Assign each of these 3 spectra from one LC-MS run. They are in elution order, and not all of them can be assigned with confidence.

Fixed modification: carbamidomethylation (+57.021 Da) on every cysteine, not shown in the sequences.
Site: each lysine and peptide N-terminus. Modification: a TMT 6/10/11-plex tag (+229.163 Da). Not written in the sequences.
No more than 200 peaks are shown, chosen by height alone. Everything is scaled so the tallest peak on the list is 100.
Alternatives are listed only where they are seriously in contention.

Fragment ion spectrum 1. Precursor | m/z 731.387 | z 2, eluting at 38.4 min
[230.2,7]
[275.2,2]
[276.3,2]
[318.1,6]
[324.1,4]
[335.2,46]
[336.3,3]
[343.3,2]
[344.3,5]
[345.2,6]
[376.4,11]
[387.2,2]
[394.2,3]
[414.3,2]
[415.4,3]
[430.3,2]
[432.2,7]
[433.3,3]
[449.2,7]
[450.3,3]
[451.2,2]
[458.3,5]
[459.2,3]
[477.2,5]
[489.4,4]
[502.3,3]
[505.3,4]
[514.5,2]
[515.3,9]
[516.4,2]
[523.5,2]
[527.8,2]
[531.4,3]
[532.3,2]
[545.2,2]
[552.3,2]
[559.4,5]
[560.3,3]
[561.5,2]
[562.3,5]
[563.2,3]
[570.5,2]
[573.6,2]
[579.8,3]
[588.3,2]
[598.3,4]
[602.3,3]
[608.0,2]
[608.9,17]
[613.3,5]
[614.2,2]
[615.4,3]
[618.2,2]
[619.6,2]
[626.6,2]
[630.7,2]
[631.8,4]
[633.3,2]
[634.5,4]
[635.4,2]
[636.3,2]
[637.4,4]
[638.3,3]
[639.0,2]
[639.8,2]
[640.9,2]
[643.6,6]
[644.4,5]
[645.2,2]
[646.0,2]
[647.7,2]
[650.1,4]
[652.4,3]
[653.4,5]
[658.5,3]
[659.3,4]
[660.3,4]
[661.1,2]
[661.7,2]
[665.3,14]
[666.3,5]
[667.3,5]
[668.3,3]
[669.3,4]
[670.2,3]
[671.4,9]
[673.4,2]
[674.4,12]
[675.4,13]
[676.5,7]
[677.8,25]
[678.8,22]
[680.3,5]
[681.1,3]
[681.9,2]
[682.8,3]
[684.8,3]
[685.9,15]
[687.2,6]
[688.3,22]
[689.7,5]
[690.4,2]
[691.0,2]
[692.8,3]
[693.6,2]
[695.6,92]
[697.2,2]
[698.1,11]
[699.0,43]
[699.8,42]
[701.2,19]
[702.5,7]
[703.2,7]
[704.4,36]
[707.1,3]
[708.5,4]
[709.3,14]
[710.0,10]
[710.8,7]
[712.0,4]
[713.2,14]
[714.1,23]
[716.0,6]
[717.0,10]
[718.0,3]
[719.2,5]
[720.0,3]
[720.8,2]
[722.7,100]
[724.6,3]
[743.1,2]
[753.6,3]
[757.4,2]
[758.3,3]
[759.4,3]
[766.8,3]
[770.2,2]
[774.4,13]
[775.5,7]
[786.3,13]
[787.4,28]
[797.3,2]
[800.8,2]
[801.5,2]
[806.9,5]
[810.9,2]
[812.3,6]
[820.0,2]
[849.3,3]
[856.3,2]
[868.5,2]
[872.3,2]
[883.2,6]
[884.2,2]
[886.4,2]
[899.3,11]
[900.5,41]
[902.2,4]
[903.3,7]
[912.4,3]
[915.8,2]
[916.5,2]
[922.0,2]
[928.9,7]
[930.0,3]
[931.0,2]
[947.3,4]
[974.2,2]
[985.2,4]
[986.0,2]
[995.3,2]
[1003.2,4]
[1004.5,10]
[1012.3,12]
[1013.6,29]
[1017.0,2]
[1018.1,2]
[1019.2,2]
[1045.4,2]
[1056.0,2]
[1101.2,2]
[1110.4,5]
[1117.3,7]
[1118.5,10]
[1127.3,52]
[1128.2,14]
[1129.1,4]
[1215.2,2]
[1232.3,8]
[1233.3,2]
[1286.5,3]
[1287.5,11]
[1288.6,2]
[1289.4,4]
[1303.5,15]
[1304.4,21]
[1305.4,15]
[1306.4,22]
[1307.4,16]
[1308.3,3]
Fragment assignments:
335.2,y2
449.2,y3
562.3,y4
675.4,y5
774.4,y6
1004.5,y8
1118.5,y9
458.3,b2
688.3,b4
787.4,b5
900.5,b6
1013.6,b7
1287.5,b9
318.1,y2-NH3
432.2,y3-NH3
671.4,b4-NH3
531.4,a3
722.7,precursor-H2O 2+
433.3,y3-NH3 isotope
450.3,y3 isotope
676.5,y5 isotope
775.5,y6 isotope
1288.6,b9 isotope
Best candidate: NNTQ(+0.98)VLINCR, 95%
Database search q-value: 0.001
Protein match: Small nuclear ribonucleoprotein Sm D2 (SNRPD2, P62316)
Taxon: Homo sapiens
Observed mass: 1460.759 Da
Order taken from the database: T3-Q4

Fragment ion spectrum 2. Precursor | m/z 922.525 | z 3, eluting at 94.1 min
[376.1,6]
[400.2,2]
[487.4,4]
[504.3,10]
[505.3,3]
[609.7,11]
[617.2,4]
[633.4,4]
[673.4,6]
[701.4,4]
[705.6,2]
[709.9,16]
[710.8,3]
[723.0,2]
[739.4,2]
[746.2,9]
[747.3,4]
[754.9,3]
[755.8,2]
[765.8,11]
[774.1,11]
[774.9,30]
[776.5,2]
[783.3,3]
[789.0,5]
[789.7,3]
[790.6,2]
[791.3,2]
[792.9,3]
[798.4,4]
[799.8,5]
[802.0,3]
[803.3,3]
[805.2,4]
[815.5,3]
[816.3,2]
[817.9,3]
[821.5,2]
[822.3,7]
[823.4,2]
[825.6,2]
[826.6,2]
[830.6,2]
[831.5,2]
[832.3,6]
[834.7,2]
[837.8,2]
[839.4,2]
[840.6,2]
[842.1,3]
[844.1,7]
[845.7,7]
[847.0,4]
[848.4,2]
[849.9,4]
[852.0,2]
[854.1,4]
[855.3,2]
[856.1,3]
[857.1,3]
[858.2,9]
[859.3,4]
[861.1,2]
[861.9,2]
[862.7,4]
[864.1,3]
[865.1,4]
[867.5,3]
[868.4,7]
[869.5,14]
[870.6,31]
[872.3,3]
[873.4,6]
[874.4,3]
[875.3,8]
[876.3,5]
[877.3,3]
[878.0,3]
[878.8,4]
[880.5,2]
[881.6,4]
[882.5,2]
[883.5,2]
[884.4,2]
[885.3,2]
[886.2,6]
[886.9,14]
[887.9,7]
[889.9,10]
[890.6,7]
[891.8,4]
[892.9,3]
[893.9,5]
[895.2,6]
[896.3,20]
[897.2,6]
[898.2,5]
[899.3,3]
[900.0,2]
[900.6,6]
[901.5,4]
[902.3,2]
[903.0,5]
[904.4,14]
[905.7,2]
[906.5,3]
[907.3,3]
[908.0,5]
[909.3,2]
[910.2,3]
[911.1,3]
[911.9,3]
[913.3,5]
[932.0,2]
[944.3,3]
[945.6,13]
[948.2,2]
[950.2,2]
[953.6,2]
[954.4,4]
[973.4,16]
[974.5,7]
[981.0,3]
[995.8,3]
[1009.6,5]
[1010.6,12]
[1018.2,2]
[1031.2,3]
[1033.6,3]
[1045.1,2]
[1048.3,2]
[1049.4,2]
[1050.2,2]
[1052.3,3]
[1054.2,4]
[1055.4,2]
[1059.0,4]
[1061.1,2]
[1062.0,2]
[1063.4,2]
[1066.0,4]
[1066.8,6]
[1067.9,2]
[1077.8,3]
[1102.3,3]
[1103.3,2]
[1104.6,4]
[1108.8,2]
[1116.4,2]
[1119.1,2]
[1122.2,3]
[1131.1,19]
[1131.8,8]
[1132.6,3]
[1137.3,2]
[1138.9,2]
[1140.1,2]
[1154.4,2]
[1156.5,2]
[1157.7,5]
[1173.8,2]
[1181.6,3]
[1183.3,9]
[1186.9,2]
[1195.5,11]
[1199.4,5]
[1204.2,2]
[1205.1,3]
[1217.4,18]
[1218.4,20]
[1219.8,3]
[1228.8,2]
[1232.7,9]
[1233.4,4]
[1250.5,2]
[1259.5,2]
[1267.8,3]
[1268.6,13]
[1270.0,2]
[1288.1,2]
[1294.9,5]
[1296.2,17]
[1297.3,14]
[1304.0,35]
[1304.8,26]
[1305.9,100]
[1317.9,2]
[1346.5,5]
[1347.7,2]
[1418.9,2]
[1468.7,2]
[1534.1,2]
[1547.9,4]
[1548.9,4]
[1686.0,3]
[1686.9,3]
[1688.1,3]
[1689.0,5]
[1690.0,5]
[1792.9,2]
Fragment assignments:
376.1,y1
504.3,y2
633.4,y3
746.2,y4
875.3,y5
709.9,y7 2+
774.9,y8 2+
896.3,y10 2+
1183.3,y13 2+
973.4,b5
1217.4,b7
609.7,b7 2+
1346.5,b8
945.6,b10 2+
1131.1,b13 2+
1195.5,b14 2+
765.8,y8-NH3 2+ or y8-H2O 2+
858.2,b4 or y5-NH3
1232.7,y6 or y14 2+
505.3,y2 isotope
747.3,y4 isotope
876.3,y5 isotope
974.5,b5 isotope
1347.7,b8 isotope
Best candidate: AVTKDEDEWKELEQK as its M+1 isotope, 99%
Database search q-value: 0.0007
Protein match: Protein CDV3 homolog (CDV3, Q9UKY7)
Taxon: Homo sapiens
Observed mass: 2764.553 Da (M+1 peak)
Order taken from the database: A1-V2, T3-D5, E6-D7, W9-K10

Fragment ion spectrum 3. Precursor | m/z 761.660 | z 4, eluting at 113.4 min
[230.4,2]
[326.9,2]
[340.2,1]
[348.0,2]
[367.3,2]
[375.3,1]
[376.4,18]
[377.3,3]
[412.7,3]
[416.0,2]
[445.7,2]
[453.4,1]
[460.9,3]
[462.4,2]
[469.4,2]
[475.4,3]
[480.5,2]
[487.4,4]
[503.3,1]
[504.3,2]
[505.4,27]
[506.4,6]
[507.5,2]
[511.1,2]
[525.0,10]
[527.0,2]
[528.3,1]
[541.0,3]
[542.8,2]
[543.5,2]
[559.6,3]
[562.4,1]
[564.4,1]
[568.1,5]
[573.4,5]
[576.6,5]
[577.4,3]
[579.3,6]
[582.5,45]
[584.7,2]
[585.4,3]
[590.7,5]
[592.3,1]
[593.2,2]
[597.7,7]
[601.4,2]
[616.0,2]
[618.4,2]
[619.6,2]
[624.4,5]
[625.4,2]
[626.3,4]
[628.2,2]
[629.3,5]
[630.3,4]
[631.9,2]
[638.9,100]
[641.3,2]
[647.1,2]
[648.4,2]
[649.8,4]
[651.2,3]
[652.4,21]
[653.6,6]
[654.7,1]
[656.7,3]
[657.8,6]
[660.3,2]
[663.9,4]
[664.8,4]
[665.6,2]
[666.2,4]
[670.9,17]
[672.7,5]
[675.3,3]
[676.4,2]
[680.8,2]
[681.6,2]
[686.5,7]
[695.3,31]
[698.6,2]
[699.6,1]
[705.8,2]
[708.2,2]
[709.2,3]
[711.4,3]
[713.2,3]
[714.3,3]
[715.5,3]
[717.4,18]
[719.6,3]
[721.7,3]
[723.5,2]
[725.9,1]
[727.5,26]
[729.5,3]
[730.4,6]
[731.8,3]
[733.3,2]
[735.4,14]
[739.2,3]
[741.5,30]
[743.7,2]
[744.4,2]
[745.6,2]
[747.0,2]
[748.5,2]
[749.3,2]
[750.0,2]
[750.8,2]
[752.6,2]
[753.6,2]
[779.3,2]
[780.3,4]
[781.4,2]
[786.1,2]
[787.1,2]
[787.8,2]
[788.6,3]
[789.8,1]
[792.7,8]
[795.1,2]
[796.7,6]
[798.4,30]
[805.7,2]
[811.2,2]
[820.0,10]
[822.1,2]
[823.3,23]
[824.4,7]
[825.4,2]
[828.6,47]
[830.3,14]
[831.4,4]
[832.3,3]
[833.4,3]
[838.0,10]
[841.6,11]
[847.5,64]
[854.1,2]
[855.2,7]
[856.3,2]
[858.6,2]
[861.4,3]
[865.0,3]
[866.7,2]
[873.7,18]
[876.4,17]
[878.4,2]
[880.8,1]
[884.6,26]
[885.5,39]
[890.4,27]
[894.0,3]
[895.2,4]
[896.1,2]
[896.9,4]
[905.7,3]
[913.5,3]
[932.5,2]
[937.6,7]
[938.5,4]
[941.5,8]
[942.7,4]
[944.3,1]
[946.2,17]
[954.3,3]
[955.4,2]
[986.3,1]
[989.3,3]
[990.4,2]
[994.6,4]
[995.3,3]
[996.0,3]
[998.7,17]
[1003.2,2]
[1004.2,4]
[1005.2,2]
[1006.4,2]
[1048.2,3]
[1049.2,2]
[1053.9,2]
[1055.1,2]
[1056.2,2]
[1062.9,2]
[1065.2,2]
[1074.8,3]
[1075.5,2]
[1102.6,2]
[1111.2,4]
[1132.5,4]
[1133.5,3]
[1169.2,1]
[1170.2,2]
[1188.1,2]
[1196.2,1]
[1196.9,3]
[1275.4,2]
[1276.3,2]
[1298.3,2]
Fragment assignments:
376.4,y1
505.4,y2
652.4,y3
884.6,y10 2+
941.5,y11 2+
998.7,y12 2+
741.5,y14 3+
579.3,b3
823.3,b5
525.0,b7 2+
582.5,b8 2+
638.9,b9 2+
695.3,b10 2+
717.4,b14 3+
798.4,b16 3+
847.5,b17 3+
890.4,b18 3+
377.3,y1 isotope
506.4,y2 isotope
653.6,y3 isotope
824.4,b5 isotope
Best candidate: HLVDEPQN(+0.98)LIKQNCDQFEK, 80%; alternatively HLVDEPQ(+0.98)NLIKQNCDQFEK, 10%; alternatively HLVDEPQNLIKQN(+0.98)CDQFEK, 5%
Localization is not certain.
Protein match: Albumin (ALB, P02769)
Taxon: Bos taurus
Observed mass: 3042.611 Da

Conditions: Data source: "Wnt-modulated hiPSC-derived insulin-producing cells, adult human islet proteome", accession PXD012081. Sample organism: Homo sapiens. Experimental condition: run type: fraction series; material: hiPSC-derived pancreatic endocrine cells and adult pancreatic islets (mixed in TMT pool); extract: basic pH reversed-phase peptide fraction. Protease for the digest: trypsin. MS instrument: Orbitrap Fusion | fragmentation: CID. The fragment scans are low resolution (about ±0.5 m/z).